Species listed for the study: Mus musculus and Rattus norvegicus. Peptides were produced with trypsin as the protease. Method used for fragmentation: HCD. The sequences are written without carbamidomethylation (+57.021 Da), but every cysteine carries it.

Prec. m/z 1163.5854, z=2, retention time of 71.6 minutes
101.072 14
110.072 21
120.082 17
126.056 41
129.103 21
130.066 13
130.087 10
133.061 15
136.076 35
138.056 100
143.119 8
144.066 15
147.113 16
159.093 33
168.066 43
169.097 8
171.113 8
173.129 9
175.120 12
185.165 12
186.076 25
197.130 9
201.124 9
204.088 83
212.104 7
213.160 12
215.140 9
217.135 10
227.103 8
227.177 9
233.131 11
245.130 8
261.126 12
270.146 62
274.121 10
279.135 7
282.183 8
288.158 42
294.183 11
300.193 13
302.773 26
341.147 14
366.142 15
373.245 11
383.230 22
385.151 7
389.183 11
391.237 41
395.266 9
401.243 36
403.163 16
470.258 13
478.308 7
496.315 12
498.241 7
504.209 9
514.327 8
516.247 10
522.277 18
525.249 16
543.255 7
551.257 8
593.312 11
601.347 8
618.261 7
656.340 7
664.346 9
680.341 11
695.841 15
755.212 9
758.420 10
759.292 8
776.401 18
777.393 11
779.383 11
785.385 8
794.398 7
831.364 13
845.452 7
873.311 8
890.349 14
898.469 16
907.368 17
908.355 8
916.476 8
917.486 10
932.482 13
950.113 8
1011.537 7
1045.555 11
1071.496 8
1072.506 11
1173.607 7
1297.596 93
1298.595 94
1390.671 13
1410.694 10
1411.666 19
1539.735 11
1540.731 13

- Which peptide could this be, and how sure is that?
  TSVLLSWEIPENYNSAMPFK
Probability correct: 99%

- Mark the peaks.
  1298.595 -> y11 13C; 1297.596 -> y11; 270.146 -> b3-H2O; 288.158 -> b3; 391.237 -> y3; 401.243 -> b4; 136.076 -> immonium Y; 159.093 -> immonium W; 383.230 -> b4-H2O; 129.103 -> y1-H2O; 522.277 -> y4; 120.082 -> immonium F; 898.469 -> b8-H2O; 147.113 -> y1; 403.163 -> internal-SWE; 341.147 -> internal-PEN; 300.193 -> internal-SVL; 1540.731 -> y13 13C; 496.315 -> b5-H2O; 593.312 -> y5; 373.245 -> a4; 1539.735 -> y13; 680.341 -> y6; 1072.506 -> y9 13C; 294.183 -> y2; 1410.694 -> y12; 130.087 -> y1-NH3; 516.247 -> internal-LSWE; 504.209 -> internal-PENY; 282.183 -> internal-SVL-H2O; 514.327 -> b5; 1071.496 -> y9; 601.347 -> b6; 916.476 -> b8; 385.151 -> internal-SWE-H2O; 1011.537 -> b9-H2O; 794.398 -> y7

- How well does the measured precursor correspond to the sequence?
  Theoretical m/z = 1163.5748, thus error = +9.1 ppm.